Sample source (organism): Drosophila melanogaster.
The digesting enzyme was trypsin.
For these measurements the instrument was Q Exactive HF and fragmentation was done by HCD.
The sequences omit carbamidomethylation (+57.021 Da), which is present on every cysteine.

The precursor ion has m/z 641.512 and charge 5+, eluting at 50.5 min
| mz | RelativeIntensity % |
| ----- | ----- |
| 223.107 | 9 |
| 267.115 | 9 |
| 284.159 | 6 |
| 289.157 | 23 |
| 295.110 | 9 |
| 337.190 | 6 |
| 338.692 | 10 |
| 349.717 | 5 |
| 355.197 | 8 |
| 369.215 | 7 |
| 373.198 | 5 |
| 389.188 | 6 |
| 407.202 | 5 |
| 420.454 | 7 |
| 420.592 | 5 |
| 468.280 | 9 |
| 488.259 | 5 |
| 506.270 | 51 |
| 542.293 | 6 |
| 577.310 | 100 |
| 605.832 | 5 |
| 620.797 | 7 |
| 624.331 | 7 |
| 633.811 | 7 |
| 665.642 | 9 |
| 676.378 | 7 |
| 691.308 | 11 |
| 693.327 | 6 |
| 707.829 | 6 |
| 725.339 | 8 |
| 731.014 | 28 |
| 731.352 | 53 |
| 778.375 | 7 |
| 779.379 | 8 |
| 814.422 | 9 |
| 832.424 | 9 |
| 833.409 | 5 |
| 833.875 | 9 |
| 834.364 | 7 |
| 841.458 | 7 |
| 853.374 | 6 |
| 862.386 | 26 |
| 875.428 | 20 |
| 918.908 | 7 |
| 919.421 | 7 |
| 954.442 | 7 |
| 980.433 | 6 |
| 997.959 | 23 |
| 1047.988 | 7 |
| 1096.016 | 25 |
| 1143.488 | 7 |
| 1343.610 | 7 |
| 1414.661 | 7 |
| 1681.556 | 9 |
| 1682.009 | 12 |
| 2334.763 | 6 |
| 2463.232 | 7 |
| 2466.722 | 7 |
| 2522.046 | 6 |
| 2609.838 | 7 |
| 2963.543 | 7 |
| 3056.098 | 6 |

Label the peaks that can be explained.
y6 at 778.375, y8 +SD at 980.433, y9 +Y at 1143.488, y11 +TV at 1343.610, y12 +A at 1414.661, y12^2 at 707.829, y14^2 +HD at 833.875, y15^2 +G at 862.386, y17^2 +AI at 954.442, y18^2 +S at 997.959, y18^3 at 665.642, y20^2 +PV at 1096.016, y20^3 at 731.014, b4 at 407.202, b5 +V at 506.270, b6 +A at 577.310, b6^2 at 289.157, b7 +V at 676.378, b7^2 at 338.692, y15-H2O^2 at 853.374, b4-H2O at 389.188, b5-H2O at 488.259, b8-H2O^2 at 373.198, b9-H2O at 832.424, internal PVS at 284.159, internal PVSA at 355.197, internal APTV at 369.215, internal PTVAV at 468.280, y20^3 iso1 at 731.352

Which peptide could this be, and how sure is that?
HAPTVAVSSYPVSAIGHDATVYSDHHGYHK
Chance of being right: 99%

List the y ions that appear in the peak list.
y6, y8, y9, y11, y12, y14, y15, y17, y18 and y20.